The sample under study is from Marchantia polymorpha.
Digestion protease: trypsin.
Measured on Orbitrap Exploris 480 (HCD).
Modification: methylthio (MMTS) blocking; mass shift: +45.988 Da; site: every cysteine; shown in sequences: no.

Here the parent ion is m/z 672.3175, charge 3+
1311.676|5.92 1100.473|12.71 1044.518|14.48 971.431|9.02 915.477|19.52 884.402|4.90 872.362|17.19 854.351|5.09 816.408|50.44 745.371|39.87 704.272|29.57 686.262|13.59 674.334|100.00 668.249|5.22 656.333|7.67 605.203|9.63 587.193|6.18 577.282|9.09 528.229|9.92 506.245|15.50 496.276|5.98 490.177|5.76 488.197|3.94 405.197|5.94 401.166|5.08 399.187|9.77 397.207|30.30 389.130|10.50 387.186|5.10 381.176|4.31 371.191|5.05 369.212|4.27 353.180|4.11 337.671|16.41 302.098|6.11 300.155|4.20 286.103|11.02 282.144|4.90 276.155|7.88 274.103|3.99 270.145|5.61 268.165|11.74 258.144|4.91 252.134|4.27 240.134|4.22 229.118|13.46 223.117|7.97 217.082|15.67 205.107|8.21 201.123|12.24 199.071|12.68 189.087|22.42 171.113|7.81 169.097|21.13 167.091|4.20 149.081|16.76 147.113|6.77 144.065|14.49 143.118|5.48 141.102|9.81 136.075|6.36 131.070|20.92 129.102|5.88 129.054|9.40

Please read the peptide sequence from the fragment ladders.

In neutral form, the 3+ precursor at m/z 672.3175 has a mass of 2013.931 Da.

Series: y; read from: C-terminus; start: water plus a proton (19.018):
y1 147.113: +128.095 = K
y2 276.155: +129.042 = E
y3 405.197: +129.042 = E
y4 506.245: +101.048 = T
y5 577.282: +71.037 = A
y6 674.334: +97.052 = P
y7 745.371: +71.037 = A
y8 816.408: +71.037 = A
y9 915.477: +99.069 = V
y10 1044.518: +129.041 = E
y? 1311.676: +267.158 = unidentified residues
Whole peptide (MH+) minus the last y ion: 703.26 = unidentified residues

b ladder (N-terminus first), start = proton (1.007):
b2 217.082: +216.075 = possibly D + T, or E + S
b? 490.177: +273.095 = possibly S + W
b? 605.203: +115.026 = D
b? 704.272: +99.069 = V
b? 872.362: +168.090 = possibly A + P
b? 971.431: +99.069 = V
b? 1100.473: +129.042 = E

Reading, N- to C-terminus: {216.075}{273.095}DV{168.090}VEVAAPATEEK (unresolved stretches are given as masses).

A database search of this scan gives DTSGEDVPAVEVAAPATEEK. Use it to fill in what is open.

The gap of 216.075 is DT, calculated 216.075.
The gap of 273.095 is SGE, calculated 273.096.
The gap of 168.090 is PA, calculated 168.090.
Its calculated mass is 2013.938 Da, and the precursor gives 2013.931.

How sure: very strong
Explained peaks: y1-H2O at 129.10, int(PA-CO) at 141.10, int(AV-CO) at 143.12, y1 at 147.11, int(PA) at 169.10, int(AV) at 171.11, a2 at 189.09, b2-H2O at 199.07, int(VE-CO) at 201.12, b2 at 217.08, int(VE) at 229.12, int(AAP) at 240.13, int(PAT-H2O) at 252.13, y2-H2O at 258.14, int(VPA) at 268.17, int(PAT) at 270.15, int(SGE) at 274.10, y2 at 276.16, int(AVE-H2O) at 282.14, b3-H2O at 286.10, int(AVE) at 300.16, int(GED) at 302.10, y6^2+ at 337.67, int(EVAA) at 371.19, y3-H2O at 387.19, int(SGED) at 389.13, int(PAVE) at 397.21, int(PATE) at 399.19, int(GEDV) at 401.17, y3 at 405.20, b5 at 490.18, int(PAVEV) at 496.28, y4 at 506.25, int(PATEE) at 528.23, y5 at 577.28, b6-H2O at 587.19, b6 at 605.20, y6 at 674.33, b7-H2O at 686.26, b7 at 704.27, y7 at 745.37, y8 at 816.41, b9-H2O at 854.35, b9 at 872.36, y9 at 915.48, b10 at 971.43, y10 at 1044.52, b11 at 1100.47, y13 at 1311.68